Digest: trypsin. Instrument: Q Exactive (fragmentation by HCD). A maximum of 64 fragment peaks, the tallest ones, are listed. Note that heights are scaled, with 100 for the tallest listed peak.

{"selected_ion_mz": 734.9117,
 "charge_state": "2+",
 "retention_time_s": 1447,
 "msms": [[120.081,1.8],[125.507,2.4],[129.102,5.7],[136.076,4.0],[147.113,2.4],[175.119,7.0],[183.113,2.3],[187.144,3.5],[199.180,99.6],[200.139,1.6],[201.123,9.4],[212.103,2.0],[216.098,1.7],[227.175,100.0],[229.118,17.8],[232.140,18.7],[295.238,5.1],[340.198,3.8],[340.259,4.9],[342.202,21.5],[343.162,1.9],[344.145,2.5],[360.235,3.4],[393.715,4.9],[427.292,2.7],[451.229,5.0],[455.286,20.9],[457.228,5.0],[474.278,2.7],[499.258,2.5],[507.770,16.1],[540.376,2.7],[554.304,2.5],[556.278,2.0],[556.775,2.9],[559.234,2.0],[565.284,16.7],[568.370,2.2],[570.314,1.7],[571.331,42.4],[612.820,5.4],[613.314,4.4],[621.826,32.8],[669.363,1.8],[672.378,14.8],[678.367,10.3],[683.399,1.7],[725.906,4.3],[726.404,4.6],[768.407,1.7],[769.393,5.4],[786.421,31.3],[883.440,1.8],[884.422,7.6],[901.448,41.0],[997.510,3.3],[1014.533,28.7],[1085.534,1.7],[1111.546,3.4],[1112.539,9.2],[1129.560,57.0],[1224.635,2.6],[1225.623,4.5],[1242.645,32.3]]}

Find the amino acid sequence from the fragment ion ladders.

Precursor: m/z 734.9117; charge: 2+; neutral mass: 1467.809 Da.

Stepping through the y ions from the C-terminus, beginning from water plus a proton (19.018):
y1 175.119: +156.101 = R
y2 232.140: +57.021 = G
y3 360.235: +128.095 = K
y4 474.278: +114.043 = N
y5 571.331: +97.053 = P
y6 672.378: +101.047 = T
y7 786.421: +114.043 = N
y8 901.448: +115.027 = D
y9 1014.533: +113.085 = L/I
y10 1129.560: +115.027 = D
y11 1242.645: +113.085 = L/I
The whole peptide (MH+) lies 226.17 above the last y ion, matching a gap consistent with L/I + L/I

From a start of one proton (1.007), the b ions read from the N-terminal end:
b2 227.175: +226.168 = a gap consistent with L/I + L/I
b3 340.259: +113.084 = L/I
b4 455.286: +115.027 = D
b5 568.370: +113.084 = L/I
b6 683.399: +115.029 = D

From these steps alone: <gap 226.168>LDLDNTPNKGR. L stands for leucine or isoleucine, which have the same mass.

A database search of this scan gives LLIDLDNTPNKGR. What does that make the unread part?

Gap 226.168 -> LL (226.168)
Whole peptide: calculated 1467.805 Da, measured 1467.809.

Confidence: 99%
Peaks accounted for:
175.12 → y1
199.18 → a2
201.12 → int(ID-28)
212.10 → int(PN)
216.10 → int(NT)
227.18 → b2
229.12 → int(ID)
232.14 → y2
340.20 → int(PNK)
340.26 → b3
342.20 → int(LID)
343.16 → int(LDN)
344.15 → int(DLD)
360.24 → y3
393.72 → y7(2+)
427.29 → a4
451.23 → y8(2+)
455.29 → b4
457.23 → int(IDLD)
474.28 → y4
499.26 → y9-17(2+)
507.77 → y9(2+)
540.38 → a5
554.30 → y5-17
556.28 → y10-18(2+)
556.78 → y10-17(2+)
565.28 → y10(2+)
568.37 → b5
571.33 → y5
612.82 → y11-18(2+)
613.31 → y11-17(2+)
621.83 → y11(2+)
669.36 → y12-18(2+)
672.38 → y6
678.37 → y12(2+)
683.40 → b6
725.91 → prec-18(2+)
726.40 → prec-18(2+) iso1
768.41 → y7-18
769.39 → y7-17
786.42 → y7
883.44 → y8-18
884.42 → y8-17
901.45 → y8
997.51 → y9-17
1014.53 → y9
1111.55 → y10-18
1112.54 → y10-17
1129.56 → y10
1224.64 → y11-18
1225.62 → y11-17
1242.65 → y11